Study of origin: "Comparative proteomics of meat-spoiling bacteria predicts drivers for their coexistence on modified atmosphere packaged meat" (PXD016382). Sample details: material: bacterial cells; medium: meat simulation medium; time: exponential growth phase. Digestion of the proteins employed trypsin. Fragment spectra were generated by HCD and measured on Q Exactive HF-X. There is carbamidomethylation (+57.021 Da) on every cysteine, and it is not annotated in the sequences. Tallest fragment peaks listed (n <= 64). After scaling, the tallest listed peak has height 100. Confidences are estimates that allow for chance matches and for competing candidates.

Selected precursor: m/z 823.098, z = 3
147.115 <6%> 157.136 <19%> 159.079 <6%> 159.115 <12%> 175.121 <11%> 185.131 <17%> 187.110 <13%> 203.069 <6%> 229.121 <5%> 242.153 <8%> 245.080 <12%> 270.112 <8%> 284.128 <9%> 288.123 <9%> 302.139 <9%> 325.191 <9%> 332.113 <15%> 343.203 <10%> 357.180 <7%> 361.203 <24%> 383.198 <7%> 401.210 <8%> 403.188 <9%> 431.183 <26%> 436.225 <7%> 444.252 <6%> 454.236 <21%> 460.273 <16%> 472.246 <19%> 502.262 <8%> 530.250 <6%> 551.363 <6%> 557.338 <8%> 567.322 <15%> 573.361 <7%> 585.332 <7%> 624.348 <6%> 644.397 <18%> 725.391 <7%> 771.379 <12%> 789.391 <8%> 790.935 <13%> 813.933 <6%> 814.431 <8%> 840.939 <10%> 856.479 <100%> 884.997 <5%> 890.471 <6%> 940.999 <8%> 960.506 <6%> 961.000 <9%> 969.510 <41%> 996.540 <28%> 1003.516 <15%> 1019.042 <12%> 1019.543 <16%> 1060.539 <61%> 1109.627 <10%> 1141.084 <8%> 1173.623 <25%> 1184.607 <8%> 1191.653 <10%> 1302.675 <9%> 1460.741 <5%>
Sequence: VSDEVGTVNTSELQDNIDKYLK, 0.90
PTMs: none | Molecular formula: C105H171N27O41 | Theoretical neutral mass: 2466.2126 Da | Cleavages seen: 10 of 21 | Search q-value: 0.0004 | From protein: CAP-Gly protein (RAK27_13375, A0AAW9K871) | Taxon: Carnobacterium maltaromaticum | Residues the ladder does not order: N9-D18, K19-L21
Peak identities: 147.115 is y1 +K, 551.363 is y4 +KYL, 840.939 is y14^2, 890.471 is y15^2 +V, 940.999 is y16^2 +T, 969.510 is y17^2 +G, 1019.042 is y18^2 +V, 1141.084 is y20^2 +DE, 1184.607 is y21^2 +S, 187.110 is b2 +VS, 302.139 is b3 +D, 431.183 is b4 +E, 530.250 is b5 +V, 960.506 is y17-H2O^2, 961.000 is y17-NH3^2, 284.128 is b3-H2O, 159.115 is a2, 403.188 is a4, 502.262 is a5, 332.113 is int. SDE, 357.180 is int. LQD, 1019.543 is y18^2 13C